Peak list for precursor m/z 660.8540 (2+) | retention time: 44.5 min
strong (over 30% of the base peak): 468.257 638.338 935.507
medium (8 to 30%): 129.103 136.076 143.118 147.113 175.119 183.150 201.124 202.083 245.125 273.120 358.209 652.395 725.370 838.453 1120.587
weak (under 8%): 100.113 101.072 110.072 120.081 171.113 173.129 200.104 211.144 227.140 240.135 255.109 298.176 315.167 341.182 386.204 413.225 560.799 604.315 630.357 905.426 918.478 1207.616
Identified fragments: imm(Q) at 101.072, imm(H) at 110.072, a2 at 173.129, y1 at 175.119, int PL-CO at 183.150, b2 at 201.124, int SGG at 202.083, int PL at 211.144, b3-H2O at 240.135, int SGGA at 273.120, int PLS at 298.176, b4 at 315.167, a5 at 358.209, b5 at 386.204, y3 at 413.225, y8²⁺ at 468.257, y11²⁺ at 560.799, y12²⁺ at 604.315, y5 at 638.338, y6 at 725.370, y7 at 838.453, y8-NH3 at 918.478, y8 at 935.507, y11 at 1120.587, y12 at 1207.616
Sequence: LSGGAPLSPQTHR
How sure: 99%
Modifications: none
Formula: C56H93N19O18
Calculated mass: 1319.6946 Da
Precursor mass error: -0.9 ppm
Intensity explained: 76%
Bonds covered: 9 of 12
Taxon: Homo sapiens
Measured neutral mass: 1319.693 Da
Order not shown by the fragments: P9-Q10, T11-H12

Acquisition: Derived from Homo sapiens. The sample: material: kidney tissue; method: LC-MS/MS, Q Exactive HF. Spectra were acquired by HCD fragmentation.